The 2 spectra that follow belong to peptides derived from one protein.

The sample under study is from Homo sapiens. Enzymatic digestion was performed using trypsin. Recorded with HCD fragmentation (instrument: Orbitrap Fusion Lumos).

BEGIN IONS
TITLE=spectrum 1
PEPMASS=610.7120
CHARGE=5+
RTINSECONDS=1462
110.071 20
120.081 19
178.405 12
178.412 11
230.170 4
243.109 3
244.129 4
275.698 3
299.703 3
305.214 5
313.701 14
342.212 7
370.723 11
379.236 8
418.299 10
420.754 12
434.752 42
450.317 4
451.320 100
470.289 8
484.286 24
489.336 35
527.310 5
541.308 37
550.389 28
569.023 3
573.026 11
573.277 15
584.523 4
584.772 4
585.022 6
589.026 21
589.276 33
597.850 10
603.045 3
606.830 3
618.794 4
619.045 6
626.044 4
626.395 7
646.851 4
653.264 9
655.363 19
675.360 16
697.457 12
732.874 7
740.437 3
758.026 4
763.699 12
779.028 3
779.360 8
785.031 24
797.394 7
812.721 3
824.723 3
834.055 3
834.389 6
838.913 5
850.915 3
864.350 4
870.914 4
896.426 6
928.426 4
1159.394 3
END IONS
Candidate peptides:
1. [TMTpro]-LAHGGQVNLDM[Oxidation]EDHRDEDFVK[TMTpro], probability 99%
Labelled peaks: y1 = 451.320 | b6^2 = 434.752 | b8^2 = 541.308 | b2 = 489.336 | y2 = 550.389 | b18^3 = 785.031 | b7^2 = 484.286 | imm. H = 110.071 | b10^2 = 655.363 | imm. F = 120.081 | y8^2 = 675.360 | b3^2 = 313.701 | y3 = 697.457 | b5^2 = 370.723 | b1 = 418.299 | b9^2 = 597.850 | b4^2 = 342.212 | y10^2 = 797.394 | b3 = 626.395 | y9^2 = 732.874 | b19^3 13C = 834.389 | y12-64^2 = 896.426 | cleaved tag = 305.214 | y11-64^2 = 838.913 | y12^2 = 928.426 | y11^2 = 870.914 | b10-17^2 = 646.851 | b19^3 = 834.055 | internal-GGQ = 243.109 | y2^2 = 275.698 | b13^2 = 850.915 | y7^2 = 606.830 | b5 = 740.437

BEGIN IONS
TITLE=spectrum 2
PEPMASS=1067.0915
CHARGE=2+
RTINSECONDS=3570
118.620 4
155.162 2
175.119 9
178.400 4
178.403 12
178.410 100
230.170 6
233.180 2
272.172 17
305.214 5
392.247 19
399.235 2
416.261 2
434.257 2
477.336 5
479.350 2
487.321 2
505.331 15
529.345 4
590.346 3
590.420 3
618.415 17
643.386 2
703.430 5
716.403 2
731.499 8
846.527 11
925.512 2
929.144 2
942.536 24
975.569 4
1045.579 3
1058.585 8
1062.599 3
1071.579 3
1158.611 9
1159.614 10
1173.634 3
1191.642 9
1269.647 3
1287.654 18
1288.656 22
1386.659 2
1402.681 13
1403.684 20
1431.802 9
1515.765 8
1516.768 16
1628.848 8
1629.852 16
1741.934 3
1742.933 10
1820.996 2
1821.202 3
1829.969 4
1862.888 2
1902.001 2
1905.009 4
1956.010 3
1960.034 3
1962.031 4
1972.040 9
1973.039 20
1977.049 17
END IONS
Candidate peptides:
1. [TMTpro]-SILIDESEPTTNIQIR, probability 99%
Labelled peaks: y8 = 942.536 | y11 13C = 1288.656 | y12 13C = 1403.684 | b1 = 392.247 | y11 = 1287.654 | b3 = 618.415 | b2 = 505.331 | y12 = 1402.681 | b5 = 846.527 | y10 13C = 1159.614 | y1 = 175.119 | b8 = 1191.642 | y10 = 1158.611 | b4 = 731.499 | precursor-17^2 = 1058.585 | y14 = 1628.848 | y13 = 1515.765 | cleaved tag = 305.214 | a2 = 477.336 | b6 = 975.569 | y4 = 529.345 | a3 = 590.420 | y11-18 = 1269.647 | y9 = 1071.579 | y15 = 1741.934 | b7 = 1062.599 | b8-18 = 1173.634 | b2-18 = 487.321 | y8-17 = 925.512 | y3-17 = 399.235 | y5 = 643.386 | y3 = 416.261

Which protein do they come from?
NSFL1 cofactor p47 (NSFL1C, Q9UNZ2).

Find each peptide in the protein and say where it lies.
LAHGGQVNLDMEDHRDEDFVK (225-245), SILIDESEPTTNIQIR (286-301).

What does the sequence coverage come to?
37 of 370 residues covered (10%).